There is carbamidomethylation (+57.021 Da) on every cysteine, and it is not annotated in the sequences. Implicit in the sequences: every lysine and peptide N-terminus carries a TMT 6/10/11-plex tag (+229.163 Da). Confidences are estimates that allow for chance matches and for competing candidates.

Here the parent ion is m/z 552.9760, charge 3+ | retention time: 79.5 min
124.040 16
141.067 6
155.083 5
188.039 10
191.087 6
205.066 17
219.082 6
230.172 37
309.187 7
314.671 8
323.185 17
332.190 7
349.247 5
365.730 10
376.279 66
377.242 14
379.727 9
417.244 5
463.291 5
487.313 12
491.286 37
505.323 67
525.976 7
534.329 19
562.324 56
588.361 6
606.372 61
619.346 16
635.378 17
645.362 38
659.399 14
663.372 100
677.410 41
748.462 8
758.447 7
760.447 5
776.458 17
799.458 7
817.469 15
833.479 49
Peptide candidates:
#1 FNATIGM[+15.9949]ATEK	99%
Molecular formula: C67[13C]8H123N15[15N]2O22S | Calculated mass: 1655.8958 Da | Precursor mass error: +6.2 ppm | Intensity explained: 85% | Backbone bonds with an ion: 10 of 10 | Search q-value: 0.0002 | Taxon: Desulfitobacterium hafniense | Stretches of unproven order: none
Assignments: 376.279 y1; 505.323 y2; 606.372 y3; 677.410 y4; 377.242 b1; 491.286 b2; 562.324 b3; 663.372 b4; 776.458 b5; 833.479 b6; 487.313 y2-H2O; 588.361 y3-H2O; 659.399 y4-H2O; 760.447 y5-CH4SO; 817.469 y6-CH4SO; 645.362 b4-H2O; 758.447 b5-H2O; 349.247 a1; 463.291 a2; 534.329 a3; 635.378 a4; 748.462 a5; 191.087 internal M[+15.9949]A-CO; 205.066 internal GM[+15.9949]; 219.082 internal M[+15.9949]A; 230.172 intact tag

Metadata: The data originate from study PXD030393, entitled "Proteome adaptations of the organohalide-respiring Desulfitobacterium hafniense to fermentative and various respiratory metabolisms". Sample origin: Desulfitobacterium hafniense DCB-2. Recorded for this sample: strain: DCB-2; material: cells; extract: OFF-Gel peptide fraction; fraction: 07. Digested with trypsin. Instrument used: Orbitrap Fusion Lumos. Fragmentation used: HCD.